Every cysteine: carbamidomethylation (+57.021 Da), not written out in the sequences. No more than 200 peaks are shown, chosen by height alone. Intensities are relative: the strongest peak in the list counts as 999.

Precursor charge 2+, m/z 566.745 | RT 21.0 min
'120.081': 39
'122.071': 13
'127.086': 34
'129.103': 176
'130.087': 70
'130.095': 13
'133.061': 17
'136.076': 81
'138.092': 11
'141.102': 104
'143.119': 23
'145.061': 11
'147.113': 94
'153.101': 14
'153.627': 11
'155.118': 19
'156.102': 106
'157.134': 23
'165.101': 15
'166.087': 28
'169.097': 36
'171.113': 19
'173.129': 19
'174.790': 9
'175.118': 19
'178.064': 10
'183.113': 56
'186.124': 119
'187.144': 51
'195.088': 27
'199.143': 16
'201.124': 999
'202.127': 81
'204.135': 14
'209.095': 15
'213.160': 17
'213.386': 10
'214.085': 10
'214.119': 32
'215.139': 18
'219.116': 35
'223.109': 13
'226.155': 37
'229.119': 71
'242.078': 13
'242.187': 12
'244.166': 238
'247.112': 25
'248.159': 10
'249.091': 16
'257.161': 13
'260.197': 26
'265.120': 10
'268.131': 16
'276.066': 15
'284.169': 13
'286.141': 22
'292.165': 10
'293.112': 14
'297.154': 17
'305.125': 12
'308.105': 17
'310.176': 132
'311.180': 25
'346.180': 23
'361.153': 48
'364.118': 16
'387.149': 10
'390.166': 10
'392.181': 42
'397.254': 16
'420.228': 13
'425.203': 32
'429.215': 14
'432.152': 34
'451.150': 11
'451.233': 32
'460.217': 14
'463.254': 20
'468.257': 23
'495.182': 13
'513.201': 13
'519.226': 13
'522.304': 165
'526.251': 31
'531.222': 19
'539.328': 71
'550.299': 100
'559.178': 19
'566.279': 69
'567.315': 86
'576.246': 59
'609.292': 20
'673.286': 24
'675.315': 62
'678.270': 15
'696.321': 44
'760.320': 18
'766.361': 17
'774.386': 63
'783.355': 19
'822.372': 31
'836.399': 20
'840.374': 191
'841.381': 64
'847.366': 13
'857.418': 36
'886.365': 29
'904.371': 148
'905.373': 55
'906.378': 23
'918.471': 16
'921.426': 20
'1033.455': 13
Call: DIGSSM[Oxidation]TDYK
Posterior probability: 99%
Mods: oxidation on M6 | Elemental formula: C46H73N11O20S | Theoretical neutral mass: 1131.4754 Da | Matched intensity: 48% | Backbone bonds with an ion: 8 of 9 | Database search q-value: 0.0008 | Stretches of unproven order: D1-I2
Ions assigned: 201.124 a2, 840.374 y8-CH4SO, 129.103 y1-H2O, 904.371 y8, 310.176 y2, 147.113 y1, 202.127 a2 isotope, 136.076 Imm-Y, 229.119 b2, 130.087 y1-NH3, 841.381 y8-CH4SO isotope, 905.373 y8 isotope, 696.321 y6-CH4SO, 425.203 y3, 526.251 y4, 886.365 y8-H2O, 311.180 y2 isotope, 673.286 y5, 906.378 y8 2nd isotope, 286.141 b3, 609.292 y5-CH4SO, 783.355 y7-CH4SO, 760.320 y6, 364.118 int. M[Oxidation]TD, 268.131 b3-H2O, 451.150 int. SM[Oxidation]TD, 292.165 y2-H2O

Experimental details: The digesting enzyme was trypsin. The instrument was Q Exactive, and the fragmentation method was HCD.